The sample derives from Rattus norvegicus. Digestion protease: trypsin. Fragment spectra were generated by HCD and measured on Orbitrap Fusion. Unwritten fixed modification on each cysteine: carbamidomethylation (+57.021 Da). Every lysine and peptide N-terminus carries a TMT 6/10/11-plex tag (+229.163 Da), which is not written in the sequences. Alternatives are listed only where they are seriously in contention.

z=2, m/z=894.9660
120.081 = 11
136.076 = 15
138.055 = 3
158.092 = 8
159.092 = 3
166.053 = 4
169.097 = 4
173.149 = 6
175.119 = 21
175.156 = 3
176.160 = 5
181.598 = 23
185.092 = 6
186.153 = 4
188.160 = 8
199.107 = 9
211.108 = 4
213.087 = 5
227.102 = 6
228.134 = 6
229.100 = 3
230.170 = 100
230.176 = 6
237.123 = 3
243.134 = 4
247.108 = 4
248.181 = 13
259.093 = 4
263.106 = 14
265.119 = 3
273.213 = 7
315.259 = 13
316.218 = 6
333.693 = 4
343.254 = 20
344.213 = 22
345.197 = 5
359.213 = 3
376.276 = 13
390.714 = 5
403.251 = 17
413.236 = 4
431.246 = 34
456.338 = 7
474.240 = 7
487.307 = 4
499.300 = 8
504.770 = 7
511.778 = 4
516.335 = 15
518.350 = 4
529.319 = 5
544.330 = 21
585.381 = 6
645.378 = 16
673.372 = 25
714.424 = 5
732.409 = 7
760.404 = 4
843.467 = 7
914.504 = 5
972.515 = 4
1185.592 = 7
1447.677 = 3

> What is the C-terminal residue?
Arginine, written R.

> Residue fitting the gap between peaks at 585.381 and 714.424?
Gap of 129.043 observed, consistent with residue mass 129.043 for glutamate (E).

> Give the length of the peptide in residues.
The peptide is 13 residues long.

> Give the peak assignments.
175.119 is y1; 343.254 is b1; 456.338 is b2; 585.381 is b3; 714.424 is b4; 843.467 is b5; 914.504 is b6; 158.092 is y1-NH3; 315.259 is a1; 120.081 is immonium F; 136.076 is immonium Y; 230.170 is tag ion

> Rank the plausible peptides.
LLEEEATTYTFSR (confidence 99%)

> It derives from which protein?
Receptor (chemosensory) transporter protein 1 (Rtp1, D4AEN1), residues 207 to 219.

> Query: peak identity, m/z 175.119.
The peak at m/z 175.119 is the ion y1, which here means the last residue (R), charge 1+.

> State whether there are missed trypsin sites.
Zero missed sites.

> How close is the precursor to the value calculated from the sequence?
Theoretical m/z 894.9645; mass error +1.7 ppm.